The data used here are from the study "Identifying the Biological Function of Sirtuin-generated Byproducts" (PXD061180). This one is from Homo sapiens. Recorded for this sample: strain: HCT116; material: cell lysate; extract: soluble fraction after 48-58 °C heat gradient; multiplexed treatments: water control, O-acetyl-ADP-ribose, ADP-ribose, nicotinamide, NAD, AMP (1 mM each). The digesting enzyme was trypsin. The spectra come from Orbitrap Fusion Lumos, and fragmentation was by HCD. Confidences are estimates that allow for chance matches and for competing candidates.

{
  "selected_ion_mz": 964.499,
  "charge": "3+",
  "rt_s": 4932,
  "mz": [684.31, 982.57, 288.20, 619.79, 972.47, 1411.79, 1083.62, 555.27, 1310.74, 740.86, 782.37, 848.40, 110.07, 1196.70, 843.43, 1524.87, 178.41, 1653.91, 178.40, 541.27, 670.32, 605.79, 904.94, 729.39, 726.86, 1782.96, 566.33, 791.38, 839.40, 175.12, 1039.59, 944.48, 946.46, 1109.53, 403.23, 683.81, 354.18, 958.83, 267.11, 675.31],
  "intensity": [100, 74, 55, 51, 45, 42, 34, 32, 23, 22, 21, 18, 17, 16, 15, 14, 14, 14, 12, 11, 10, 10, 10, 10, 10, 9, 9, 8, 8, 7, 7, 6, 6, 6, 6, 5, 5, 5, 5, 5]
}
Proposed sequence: (tmtpro)-NFYNEHEEITNLTPQQLIDLR, secure
Mods: a TMTpro tag on the N-terminus; Bonds covered: 15 of 20; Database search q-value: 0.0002; Protein: ATP-dependent RNA helicase DDX42 (DDX42, Q86XP3); Observed mass: 2890.475 Da
Marked peaks: Imm-H 110.07, y1 175.12, internal-EH 267.11, y2 288.20, internal-PQQ 354.18, y3 403.23, b6^2 555.27, b2 566.33, b7^2 619.79, b8-H2O^2 675.31, b8^2 684.31, b3 729.39, b9^2 740.86, b10-H2O^2 782.37, b10^2 791.38, b11-H2O^2 839.40, b4 843.43, b11^2 848.40, b12^2 904.94, a5 944.48, b13-H2O^2 946.46, p-NH3^3 958.83, b5 972.47, y8 982.57, y9 1083.62, b6 1109.53, y10 1196.70, y11 1310.74, y12 1411.79, y13 1524.87, y14 1653.91, y15 1782.96